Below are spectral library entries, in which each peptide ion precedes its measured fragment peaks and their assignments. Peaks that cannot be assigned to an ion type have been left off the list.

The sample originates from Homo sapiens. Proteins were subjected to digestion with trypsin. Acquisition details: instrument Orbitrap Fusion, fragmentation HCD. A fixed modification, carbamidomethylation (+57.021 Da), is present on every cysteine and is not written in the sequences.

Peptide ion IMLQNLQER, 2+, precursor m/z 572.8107
1. 1031.530 32 "y8+"
2. 900.492 100 "y7+"
3. 787.404 70 "y6+"
4. 770.383 20 "y6-NH3+"
5. 659.350 51 "y5+"
6. 642.318 9 "y5-NH3+"
7. 545.304 15 "y4+"
8. 432.218 15 "y3+"
9. 304.162 10 "y2+"
10. 245.131 34 "b2+"
11. 242.151 14 "internal-LQ"
12. 217.137 71 "a2+"
13. 175.119 25 "y1+"
Conf.: almost certain